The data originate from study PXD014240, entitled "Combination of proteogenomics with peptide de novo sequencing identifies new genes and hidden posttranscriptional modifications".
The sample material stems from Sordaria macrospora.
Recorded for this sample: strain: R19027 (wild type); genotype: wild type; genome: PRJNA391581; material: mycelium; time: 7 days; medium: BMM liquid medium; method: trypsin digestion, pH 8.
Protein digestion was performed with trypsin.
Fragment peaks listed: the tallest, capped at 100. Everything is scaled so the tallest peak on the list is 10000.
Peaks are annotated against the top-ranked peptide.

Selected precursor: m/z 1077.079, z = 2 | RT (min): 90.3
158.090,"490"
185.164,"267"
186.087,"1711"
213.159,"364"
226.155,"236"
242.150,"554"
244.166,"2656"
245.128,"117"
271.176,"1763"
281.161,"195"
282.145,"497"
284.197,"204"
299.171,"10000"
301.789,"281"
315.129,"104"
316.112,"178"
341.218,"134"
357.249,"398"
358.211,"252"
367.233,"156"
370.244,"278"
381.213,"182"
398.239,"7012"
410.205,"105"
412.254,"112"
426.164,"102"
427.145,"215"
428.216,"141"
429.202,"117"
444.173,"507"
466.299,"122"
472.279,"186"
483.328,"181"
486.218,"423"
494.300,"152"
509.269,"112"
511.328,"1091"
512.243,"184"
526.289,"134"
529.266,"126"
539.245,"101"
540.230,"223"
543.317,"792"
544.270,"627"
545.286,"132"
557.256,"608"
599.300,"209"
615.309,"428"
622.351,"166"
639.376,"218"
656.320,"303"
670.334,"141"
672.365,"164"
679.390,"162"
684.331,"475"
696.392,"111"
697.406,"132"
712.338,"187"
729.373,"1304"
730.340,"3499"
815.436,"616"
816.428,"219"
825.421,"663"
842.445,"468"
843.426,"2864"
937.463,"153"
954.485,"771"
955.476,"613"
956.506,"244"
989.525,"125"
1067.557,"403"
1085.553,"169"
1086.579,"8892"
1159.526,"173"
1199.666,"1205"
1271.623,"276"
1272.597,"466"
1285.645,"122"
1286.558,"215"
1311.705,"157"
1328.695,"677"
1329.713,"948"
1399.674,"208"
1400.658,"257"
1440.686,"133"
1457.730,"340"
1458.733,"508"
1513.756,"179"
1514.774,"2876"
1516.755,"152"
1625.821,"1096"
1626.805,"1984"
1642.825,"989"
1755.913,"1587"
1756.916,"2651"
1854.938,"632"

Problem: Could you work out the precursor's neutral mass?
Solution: Subtract 1.00728 from the m/z and multiply the result by 2: 2152.143 Da.

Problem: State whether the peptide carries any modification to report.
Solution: No modifications to list.

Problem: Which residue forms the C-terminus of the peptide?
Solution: It is lysine (K).

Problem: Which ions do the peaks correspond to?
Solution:
244.166  y2
357.249  y3
472.279  y4
543.317  y5
672.365  y6
729.373  y7
842.445  y8
989.525  y9
1086.579  y10
1199.666  y11
1328.695  y12
1457.730  y13
1514.774  y14
1642.825  y15
1755.913  y16
186.087  b2
299.171  b3
398.239  b4
511.328  b5
639.376  b6
696.392  b7
954.485  b9
1067.557  b10
1311.705  b12
226.155  y2-H2O
526.289  y5-NH3
712.338  y7-NH3
825.421  y8-NH3
1625.821  y15-NH3
281.161  b3-H2O
282.145  b3-NH3
381.213  b4-NH3
494.300  b5-NH3
622.351  b6-NH3
679.390  b7-NH3
937.463  b9-NH3
158.090  a2
271.176  a3
370.244  a4
483.328  a5
185.164  int LV-CO
213.159  int LV
242.150  int IQ
245.128  int PF
284.197  int ALV
315.129  int QGE
316.112  int GEE
341.218  int VIQ
358.211  int IPF
428.216  int IQGE
444.173  int QGEE
615.309  int PFLGEA
1458.733  y13 M+1
1756.916  y16 M+1

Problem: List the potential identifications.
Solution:
  NALVIQGEEIPFLGEADIPK (confident)